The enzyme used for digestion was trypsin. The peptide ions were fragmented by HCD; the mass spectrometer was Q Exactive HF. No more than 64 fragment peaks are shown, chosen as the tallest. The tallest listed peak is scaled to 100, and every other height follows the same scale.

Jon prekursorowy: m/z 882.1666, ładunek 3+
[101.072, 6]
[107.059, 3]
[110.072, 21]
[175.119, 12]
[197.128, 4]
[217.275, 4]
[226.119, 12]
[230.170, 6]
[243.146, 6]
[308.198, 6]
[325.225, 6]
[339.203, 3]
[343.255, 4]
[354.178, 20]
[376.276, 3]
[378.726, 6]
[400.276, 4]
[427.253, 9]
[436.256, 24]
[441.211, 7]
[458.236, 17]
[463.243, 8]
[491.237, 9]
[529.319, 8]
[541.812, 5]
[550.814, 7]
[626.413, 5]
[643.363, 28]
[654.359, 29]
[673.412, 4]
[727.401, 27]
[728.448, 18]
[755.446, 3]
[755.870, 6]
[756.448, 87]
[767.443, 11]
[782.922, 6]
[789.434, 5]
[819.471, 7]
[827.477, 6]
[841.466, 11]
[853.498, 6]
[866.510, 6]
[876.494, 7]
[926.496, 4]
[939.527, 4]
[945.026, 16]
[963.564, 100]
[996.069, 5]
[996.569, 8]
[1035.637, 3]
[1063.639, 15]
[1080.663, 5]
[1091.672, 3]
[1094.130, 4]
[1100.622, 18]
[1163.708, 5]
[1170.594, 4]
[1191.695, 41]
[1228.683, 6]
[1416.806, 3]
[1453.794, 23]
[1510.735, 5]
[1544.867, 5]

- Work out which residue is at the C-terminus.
  Arginine, written R.

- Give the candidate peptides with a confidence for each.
  [TMT6plex]-GLENLPPLQPQQHPVLPVPGER
Confidence: 99%

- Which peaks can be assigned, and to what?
  963.56 = y(9), 756.45 = b(5), 1191.70 = b(9), 654.36 = y(6), 643.36 = b(4), 727.40 = y(13)++, 436.26 = internal PPLQ, 1453.79 = y(13), 110.07 = H immonium, 354.18 = internal QPQ, 1100.62 = y(10), 728.45 = a(5), 458.24 = y(4), 945.03 = y(17)++, 1063.64 = b(8), 175.12 = y(1), 226.12 = internal QP, 841.47 = b(13)++, 767.44 = y(7), 491.24 = internal PQQH, 996.57 = b(16)++ M+1, 529.32 = b(3), 441.21 = y(4)-NH3, 876.49 = precursor-NH3+++, 550.81 = y(10)++, 866.51 = y(8), 1228.68 = y(11), 101.07 = Q immonium, 230.17 = cleaved tag, 853.50 = b(6), 782.92 = y(14)-NH3++, 308.20 = internal LPP, 541.81 = y(10)-H2O++, 1163.71 = a(9), 1544.87 = b(12), 996.07 = b(16)++, 939.53 = b(15)++, 400.28 = b(2), 1094.13 = b(18)++, 197.13 = internal PV, 339.20 = internal PLQ, 1035.64 = a(8), 1416.81 = b(11)

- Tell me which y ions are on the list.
  y1, y4, y6, y7, y8, y9, y10, y11, y13 and y17.

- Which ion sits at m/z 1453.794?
  m/z 1453.794 is assigned as y(13), that is, the last 13 residues (PQQHPVLPVPGER), charge 1+.